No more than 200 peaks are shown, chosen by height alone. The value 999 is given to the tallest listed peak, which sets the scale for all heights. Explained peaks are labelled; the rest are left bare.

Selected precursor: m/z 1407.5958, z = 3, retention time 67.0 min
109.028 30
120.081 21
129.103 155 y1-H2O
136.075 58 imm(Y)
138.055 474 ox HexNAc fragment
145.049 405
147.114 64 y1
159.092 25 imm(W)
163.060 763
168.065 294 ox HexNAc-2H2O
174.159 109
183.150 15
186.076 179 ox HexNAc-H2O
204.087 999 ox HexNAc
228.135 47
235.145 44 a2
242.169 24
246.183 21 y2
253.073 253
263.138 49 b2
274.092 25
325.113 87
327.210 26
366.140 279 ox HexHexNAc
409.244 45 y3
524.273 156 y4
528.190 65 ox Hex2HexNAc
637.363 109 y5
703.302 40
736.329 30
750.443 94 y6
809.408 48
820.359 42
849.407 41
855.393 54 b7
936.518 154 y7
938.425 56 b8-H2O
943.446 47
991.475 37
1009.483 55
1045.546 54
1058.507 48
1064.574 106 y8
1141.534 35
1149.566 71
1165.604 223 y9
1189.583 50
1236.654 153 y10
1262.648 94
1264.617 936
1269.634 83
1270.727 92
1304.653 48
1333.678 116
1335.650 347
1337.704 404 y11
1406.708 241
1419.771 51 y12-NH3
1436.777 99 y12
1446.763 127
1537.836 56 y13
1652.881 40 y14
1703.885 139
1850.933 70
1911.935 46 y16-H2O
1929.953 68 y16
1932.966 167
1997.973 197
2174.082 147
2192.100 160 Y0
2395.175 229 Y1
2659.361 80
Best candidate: YVYN(HexNAc2Hex10)DTVTATQWLIDYVK at M+2, probability 90%
Mods: an N-glycan of composition HexNAc2Hex10 on N4
Chemical formula: C179H276N24O91
Theoretical neutral mass: 4217.7707 Da
Intensity explained: 49%
Backbone bonds with an ion: 15 of 17
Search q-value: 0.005

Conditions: The protease here was trypsin.